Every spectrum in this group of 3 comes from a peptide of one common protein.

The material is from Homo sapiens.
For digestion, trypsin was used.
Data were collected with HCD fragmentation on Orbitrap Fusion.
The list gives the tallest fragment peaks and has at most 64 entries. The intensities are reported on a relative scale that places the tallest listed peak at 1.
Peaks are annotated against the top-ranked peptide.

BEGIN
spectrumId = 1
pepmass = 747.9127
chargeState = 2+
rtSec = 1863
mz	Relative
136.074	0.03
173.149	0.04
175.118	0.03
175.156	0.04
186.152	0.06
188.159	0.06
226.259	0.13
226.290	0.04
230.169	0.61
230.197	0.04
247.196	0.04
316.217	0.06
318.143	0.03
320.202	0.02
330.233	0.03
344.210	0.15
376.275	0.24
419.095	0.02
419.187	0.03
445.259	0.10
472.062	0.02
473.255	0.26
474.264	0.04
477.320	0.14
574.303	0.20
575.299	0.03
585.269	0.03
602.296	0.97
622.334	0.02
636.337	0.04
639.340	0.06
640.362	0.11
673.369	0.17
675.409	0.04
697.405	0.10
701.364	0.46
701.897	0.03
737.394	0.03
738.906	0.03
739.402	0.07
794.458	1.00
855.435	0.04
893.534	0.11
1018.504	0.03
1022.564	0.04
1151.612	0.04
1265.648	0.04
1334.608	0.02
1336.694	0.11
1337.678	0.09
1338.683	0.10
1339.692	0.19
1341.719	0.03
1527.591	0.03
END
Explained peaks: 136.074 Y immonium, 230.169 cleaved tag, 316.217 a1+, 318.143 int PGY, 344.210 b1+, 376.275 y1+, 445.259 a2+, 473.255 b2+, 477.320 y2+, 574.303 a3+, 585.269 b3-NH3+, 602.296 b3+, 673.369 a4+, 697.405 y4+, 701.364 b4+, 738.906 parent-H2O++, 739.402 parent-NH3++, 794.458 y5+, 855.435 b6+, 893.534 y6+, 1018.504 b7+, 1022.564 y7+, 1151.612 y8+
Interpretation: (tmt)-NEEVPGYTK(tmt)
Chance of being right: 99%
Other candidates: none

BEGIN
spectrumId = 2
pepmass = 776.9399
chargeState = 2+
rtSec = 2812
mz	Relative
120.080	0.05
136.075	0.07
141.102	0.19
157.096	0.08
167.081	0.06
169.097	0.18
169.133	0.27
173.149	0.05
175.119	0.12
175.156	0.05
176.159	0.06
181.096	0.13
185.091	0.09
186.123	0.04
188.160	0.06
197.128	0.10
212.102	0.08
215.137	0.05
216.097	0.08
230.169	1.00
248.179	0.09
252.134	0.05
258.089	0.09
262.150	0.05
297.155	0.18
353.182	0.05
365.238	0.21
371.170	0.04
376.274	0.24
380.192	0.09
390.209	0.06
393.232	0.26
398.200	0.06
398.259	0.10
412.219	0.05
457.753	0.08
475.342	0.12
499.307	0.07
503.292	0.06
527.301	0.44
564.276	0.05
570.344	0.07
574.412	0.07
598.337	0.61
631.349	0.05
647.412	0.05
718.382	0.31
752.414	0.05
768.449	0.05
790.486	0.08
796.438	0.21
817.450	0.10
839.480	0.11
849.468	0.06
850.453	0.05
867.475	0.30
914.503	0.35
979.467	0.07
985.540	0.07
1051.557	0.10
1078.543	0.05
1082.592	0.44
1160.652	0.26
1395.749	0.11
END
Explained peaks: 136.075 Y immonium, 230.169 cleaved tag, 365.238 a1+, 376.274 y1+, 393.232 b1+, 475.342 y2+, 574.412 y3+, 790.486 y5+, 979.467 b6+, 1078.543 b7+, 1160.652 y8+
Interpretation: (tmt)-YPC(cam)LSEVVK(tmt)
Chance of being right: 99%
Other candidates: none

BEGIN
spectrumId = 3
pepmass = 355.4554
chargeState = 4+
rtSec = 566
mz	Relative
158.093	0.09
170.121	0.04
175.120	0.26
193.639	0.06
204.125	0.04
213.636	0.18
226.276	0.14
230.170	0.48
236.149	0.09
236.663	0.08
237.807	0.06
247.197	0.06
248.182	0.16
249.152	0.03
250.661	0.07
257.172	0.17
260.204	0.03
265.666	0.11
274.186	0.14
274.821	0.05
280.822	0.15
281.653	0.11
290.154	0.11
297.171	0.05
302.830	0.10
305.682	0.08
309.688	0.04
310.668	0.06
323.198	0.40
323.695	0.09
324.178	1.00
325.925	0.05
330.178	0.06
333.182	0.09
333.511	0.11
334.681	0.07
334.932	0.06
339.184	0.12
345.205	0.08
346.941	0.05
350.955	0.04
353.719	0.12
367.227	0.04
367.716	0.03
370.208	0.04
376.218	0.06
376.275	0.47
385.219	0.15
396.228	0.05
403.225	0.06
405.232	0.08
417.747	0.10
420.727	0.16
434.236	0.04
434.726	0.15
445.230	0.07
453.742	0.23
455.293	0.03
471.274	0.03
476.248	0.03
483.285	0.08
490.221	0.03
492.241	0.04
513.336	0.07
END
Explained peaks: 193.639 b1++, 230.170 cleaved tag, 250.661 b2++, 257.172 y2++, 274.821 y5+++, 302.830 b6+++, 305.682 y3-H2O++, 334.681 y4-NH3++, 350.955 parent-H2O++++, 367.716 b4++, 376.275 y1+, 396.228 b5++, 445.230 b6-NH3++, 453.742 b6++, 483.285 b2-NH3+, 513.336 y2+
Interpretation: (tmt)-RNPHGDHK(tmt)
Chance of being right: 99%
Other candidates: none

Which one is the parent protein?
5'-3' exoribonuclease 1 (XRN1, Q8IZH2).